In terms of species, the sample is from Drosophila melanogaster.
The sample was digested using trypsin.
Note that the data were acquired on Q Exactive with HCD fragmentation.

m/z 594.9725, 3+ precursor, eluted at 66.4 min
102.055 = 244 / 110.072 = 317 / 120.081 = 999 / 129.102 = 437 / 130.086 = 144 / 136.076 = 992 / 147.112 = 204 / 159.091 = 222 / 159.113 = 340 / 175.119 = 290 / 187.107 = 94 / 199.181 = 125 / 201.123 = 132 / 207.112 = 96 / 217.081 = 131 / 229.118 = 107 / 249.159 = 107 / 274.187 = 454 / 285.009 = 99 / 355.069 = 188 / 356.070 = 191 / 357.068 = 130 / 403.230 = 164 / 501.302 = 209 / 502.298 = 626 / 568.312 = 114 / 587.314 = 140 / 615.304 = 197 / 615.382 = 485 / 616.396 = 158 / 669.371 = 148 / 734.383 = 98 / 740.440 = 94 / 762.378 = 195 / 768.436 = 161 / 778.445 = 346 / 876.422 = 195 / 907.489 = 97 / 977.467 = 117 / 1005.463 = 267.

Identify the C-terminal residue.
R (arginine).

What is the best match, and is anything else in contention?
* ERESLFNEYIVEVR: 99%

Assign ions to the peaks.
175.12 [y1 +R]; 274.19 [y2 +V]; 403.23 [y3 +E]; 502.30 [y4 +V]; 615.38 [y5 +I]; 778.45 [y6 +Y]; 907.49 [y7 +E]; 615.30 [b5]; 762.38 [b6 +F]; 876.42 [b7 +N]; 1005.46 [b8 +E]; 102.06 [a1]; 587.31 [a5]; 734.38 [a6]; 977.47 [a8]; 201.12 [int(SL)]; 217.08 [int(ES)]; 229.12 [int(VE)]; 120.08 [F immonium]; 136.08 [Y immonium]

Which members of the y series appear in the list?
y1, y2, y3, y4, y5, y6 and y7.

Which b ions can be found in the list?
b5, b6, b7 and b8.